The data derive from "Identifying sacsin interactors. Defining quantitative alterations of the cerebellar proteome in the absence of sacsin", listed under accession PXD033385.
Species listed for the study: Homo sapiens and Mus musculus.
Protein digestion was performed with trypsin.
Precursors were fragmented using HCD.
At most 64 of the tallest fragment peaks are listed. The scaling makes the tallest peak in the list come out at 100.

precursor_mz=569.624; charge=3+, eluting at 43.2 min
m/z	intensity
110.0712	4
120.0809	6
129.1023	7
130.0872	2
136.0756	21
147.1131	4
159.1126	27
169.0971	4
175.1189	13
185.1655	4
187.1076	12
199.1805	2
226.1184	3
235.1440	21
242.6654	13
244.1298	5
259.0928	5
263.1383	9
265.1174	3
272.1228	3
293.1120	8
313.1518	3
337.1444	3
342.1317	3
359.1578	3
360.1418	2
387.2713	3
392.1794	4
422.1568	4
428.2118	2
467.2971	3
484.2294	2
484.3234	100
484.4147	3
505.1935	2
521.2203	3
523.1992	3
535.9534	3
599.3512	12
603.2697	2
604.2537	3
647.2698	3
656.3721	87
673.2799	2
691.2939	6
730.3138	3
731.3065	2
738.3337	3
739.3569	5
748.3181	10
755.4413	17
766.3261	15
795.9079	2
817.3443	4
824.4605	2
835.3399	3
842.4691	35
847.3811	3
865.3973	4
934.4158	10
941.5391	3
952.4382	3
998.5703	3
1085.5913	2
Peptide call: VYEETSGVSVGDPVLR
P(correct): 0.99
Calculated mass: 1705.8523 Da; Matched intensity: 86%; Bonds covered: 13 of 15
Fragment assignments:
- 175.1189: y1
- 387.2713: y3
- 484.3234: y4
- 242.6654: y4++
- 599.3512: y5
- 656.3721: y6
- 755.4413: y7
- 842.4691: y8
- 941.5391: y9
- 998.5703: y10
- 1085.5913: y11
- 263.1383: b2
- 392.1794: b3
- 521.2203: b4
- 766.3261: b7
- 865.3973: b8
- 467.2971: y4-NH3
- 824.4605: y8-H2O
- 604.2537: b5-H2O
- 691.2939: b6-H2O
- 748.3181: b7-H2O
- 847.3811: b8-H2O
- 934.4158: b9-H2O
- 235.1440: a2
- 738.3337: a7
- 159.1126: VS-CO internal
- 169.0971: VS-H2O internal
- 187.1076: VS internal
- 226.1184: SGV-H2O internal
- 244.1298: SGV internal
- 259.0928: EE internal
- 265.1174: YE-CO internal
- 272.1228: VGD internal
- 293.1120: YE internal
- 342.1317: EET-H2O internal
- 359.1578: SVGD internal
- 360.1418: EET internal
- 422.1568: YEE internal
- 523.1992: YEET internal
- 136.0756: imm Y